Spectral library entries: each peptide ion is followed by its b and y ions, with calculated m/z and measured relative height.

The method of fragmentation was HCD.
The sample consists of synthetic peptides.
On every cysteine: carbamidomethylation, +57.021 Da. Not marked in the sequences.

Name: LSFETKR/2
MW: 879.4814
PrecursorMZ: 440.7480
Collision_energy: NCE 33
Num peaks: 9
175.119 31 y1
201.123 13 b2
303.214 6 y2
340.690 28 y5²⁺
384.206 31 y6²⁺
404.262 32 y3
533.304 51 y4
680.373 67 y5
767.405 100 y6

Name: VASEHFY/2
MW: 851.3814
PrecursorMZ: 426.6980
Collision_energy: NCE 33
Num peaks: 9
171.113 69 b2
182.081 27 y1
258.145 7 b3
329.150 30 y2
466.208 100 y3
524.246 5 b5
595.251 11 y4
682.283 60 y5
753.320 91 y6

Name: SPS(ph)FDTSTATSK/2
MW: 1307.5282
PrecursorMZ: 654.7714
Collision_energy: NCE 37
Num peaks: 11
147.113 39 y1
185.092 47 b2
234.145 81 y2
335.193 64 y3
352.090 9 b3
406.230 34 y4
507.277 27 y5
594.309 38 y6
695.357 76 y7
810.384 100 y8
957.452 62 y9

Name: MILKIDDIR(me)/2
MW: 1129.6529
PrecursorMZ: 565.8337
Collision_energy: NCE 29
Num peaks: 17
189.135 11 y1
245.132 41 b2
302.219 100 y2
358.216 8 b3
387.229 18 y6²⁺
417.246 7 y3
443.771 44 y7²⁺
486.311 2 b4
500.313 9 y8²⁺
532.273 20 y4
599.395 11 b5
645.357 55 y5
714.422 2 b6
773.452 41 y6
829.449 40 b7
886.536 48 y7
999.620 5 y8

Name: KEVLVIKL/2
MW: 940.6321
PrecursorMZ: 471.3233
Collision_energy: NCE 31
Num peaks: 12
132.102 41 y1
258.145 16 b2
260.197 100 y2
357.213 34 b3
373.281 28 y3
470.297 28 b4
472.349 12 y4
569.366 97 b5
585.433 19 y5
682.450 84 b6
684.502 25 y6
813.544 28 y7

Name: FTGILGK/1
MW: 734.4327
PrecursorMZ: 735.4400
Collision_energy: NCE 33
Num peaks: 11
147.113 14 y1
204.134 43 y2
249.123 23 b2
306.145 47 b3
317.218 100 y3
419.229 48 b4
430.302 9 y4
487.324 26 y5
532.313 9 b5
588.372 13 y6
589.334 4 b6

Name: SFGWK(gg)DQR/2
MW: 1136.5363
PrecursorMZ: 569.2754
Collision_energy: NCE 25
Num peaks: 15
175.119 9 y1
235.108 27 b2
292.129 7 b3
303.178 41 y2
418.204 16 y3
423.714 22 y5²⁺
452.225 84 y6²⁺
478.208 7 b4
482.220 8 b7²⁺
525.759 20 y7²⁺
660.342 39 y4
835.373 23 b6
846.422 16 y5
903.443 100 y6
963.432 8 b7

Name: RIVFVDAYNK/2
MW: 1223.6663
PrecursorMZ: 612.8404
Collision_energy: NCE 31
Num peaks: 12
147.113 29 y1
261.156 65 y2
369.261 9 b3
424.219 16 y3
495.256 50 y4
516.329 10 b4
610.283 8 y5
615.398 17 b5
730.425 100 b6
801.462 55 b7
964.525 72 b8
1078.568 27 b9

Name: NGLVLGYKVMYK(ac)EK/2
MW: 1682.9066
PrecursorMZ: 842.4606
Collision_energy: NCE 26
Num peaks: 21
147.113 9 y1
172.072 12 b2
276.155 11 y2
285.156 92 b3
384.224 53 b4
446.261 6 y3
609.324 11 y4
650.852 24 y10²⁺
700.386 49 y11²⁺
717.393 6 b7
740.365 21 y5
756.928 10 y12²⁺
785.439 12 y13²⁺
839.433 22 y6
967.528 22 y7
1075.597 9 b10
1130.591 25 y8
1187.613 100 y9
1238.660 7 b11
1300.697 90 y10
1399.765 30 y11

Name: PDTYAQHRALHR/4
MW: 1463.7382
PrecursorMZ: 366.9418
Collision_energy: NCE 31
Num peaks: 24
156.593 2 y2²⁺
175.119 52 y1
213.087 22 b2
263.825 5 y6³⁺
312.178 12 y2
314.135 26 b3
323.823 3 b8³⁺
326.704 12 y5²⁺
330.190 2 y8³⁺
384.544 7 y9³⁺
395.233 55 y6²⁺
418.227 3 y10³⁺
425.262 5 y3
430.883 2 b11³⁺
456.569 1 y11³⁺
459.262 39 y7²⁺
477.198 7 b4
485.230 2 b8²⁺
494.781 100 y8²⁺
496.299 16 y4
520.749 1 b9²⁺
548.235 2 b5
576.313 75 y9²⁺
626.837 5 y10²⁺

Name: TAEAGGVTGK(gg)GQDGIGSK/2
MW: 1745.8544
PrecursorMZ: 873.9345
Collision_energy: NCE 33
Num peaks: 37
147.113 9 y1
173.092 50 b2
234.145 11 y2
291.166 46 y3
302.135 44 b3
373.172 10 b4
404.250 6 y4
430.193 4 b5
461.272 43 y5
487.215 14 b6
502.262 2 y9²⁺
530.773 3 y10²⁺
576.299 22 y6
581.297 14 y11²⁺
586.283 15 b7
630.831 6 y12²⁺
659.341 10 y13²⁺
687.331 9 b8
687.852 12 y14²⁺
704.357 8 y7
723.371 17 y15²⁺
744.352 4 b9
761.379 72 y8
787.892 11 y16²⁺
823.411 4 y17²⁺
986.490 10 b10
1003.517 18 y9
1043.512 3 b11
1060.538 70 y10
1161.586 100 y11
1171.570 3 b12
1260.654 19 y12
1317.676 23 y13
1374.697 43 y14
1445.734 16 y15
1456.703 3 b15
1574.777 4 y16

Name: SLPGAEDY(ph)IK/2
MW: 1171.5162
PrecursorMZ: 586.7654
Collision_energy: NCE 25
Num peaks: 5
201.123 3 b2
486.707 100 y8²⁺
818.333 1 y6
875.355 3 y7
972.407 10 y8